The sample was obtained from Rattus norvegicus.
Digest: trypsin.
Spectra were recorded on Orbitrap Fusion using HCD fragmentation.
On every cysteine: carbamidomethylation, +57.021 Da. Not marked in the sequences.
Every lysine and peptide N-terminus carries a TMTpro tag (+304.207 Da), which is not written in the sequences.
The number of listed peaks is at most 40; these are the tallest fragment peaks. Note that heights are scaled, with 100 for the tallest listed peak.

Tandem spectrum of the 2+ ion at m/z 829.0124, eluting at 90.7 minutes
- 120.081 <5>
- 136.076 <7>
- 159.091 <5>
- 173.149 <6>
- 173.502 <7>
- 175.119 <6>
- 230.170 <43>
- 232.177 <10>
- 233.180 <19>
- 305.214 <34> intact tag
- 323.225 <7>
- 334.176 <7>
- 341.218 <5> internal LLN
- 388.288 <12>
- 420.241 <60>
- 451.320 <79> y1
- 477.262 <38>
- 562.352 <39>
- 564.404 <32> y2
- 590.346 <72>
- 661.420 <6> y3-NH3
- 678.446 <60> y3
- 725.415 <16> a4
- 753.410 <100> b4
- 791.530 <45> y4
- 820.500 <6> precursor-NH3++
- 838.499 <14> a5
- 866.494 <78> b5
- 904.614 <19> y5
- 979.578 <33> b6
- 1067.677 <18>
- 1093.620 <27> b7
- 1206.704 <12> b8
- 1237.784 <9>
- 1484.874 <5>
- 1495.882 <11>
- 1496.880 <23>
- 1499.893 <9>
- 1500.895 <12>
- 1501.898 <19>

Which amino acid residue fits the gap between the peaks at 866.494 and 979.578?
Gap: 113.084 | Match: leucine or isoleucine (L/I) | Residue mass: 113.084

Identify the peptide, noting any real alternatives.
  ISM[Oxidation]TLLNIK, probability 98%

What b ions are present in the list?
b4, b5, b6, b7 and b8.

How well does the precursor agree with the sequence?
The mass error is -2.3 ppm, as the calculated m/z is 829.0143.

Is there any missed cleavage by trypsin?
None were missed.

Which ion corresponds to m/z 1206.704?
m/z 1206.704 corresponds to b8, i.e. the first 8 residues (ISMTLLNI), charge 1+.